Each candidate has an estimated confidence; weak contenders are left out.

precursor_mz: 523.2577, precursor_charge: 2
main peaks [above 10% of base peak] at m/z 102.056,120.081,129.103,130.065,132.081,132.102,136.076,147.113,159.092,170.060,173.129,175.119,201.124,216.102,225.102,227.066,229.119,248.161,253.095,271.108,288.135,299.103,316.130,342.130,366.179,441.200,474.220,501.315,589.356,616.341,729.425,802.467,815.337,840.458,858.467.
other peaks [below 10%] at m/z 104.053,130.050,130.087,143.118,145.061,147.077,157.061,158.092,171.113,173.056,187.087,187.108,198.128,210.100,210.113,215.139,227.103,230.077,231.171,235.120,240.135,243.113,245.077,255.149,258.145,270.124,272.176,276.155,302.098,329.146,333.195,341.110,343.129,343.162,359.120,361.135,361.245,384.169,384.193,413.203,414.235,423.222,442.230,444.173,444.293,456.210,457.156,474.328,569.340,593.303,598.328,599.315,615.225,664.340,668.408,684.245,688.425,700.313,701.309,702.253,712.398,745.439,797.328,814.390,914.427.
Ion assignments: 132.102 y_1, 231.171 y_2, 201.124 b_2, 258.145 b_3, 474.220 b_5, 700.313 b_7, 815.337 b_8, 240.135 b_3-H2O, 456.210 b_5-H2O, 797.328 b_8-H2O, 173.129 a_2, 102.056 imm. E
Rank 1: ISGTDPEDVI
Confidence: 80%
Close rivals: another sequence or form (20%)
Observed mass: 1044.501 Da

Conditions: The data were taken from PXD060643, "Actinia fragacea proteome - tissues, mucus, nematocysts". organism=Actinia fragacea. Conditions of this sample: extract: SDT buffer protein extract, trypsin digest. The digesting enzyme was trypsin. Which instrument and fragmentation? Q Exactive HF and HCD.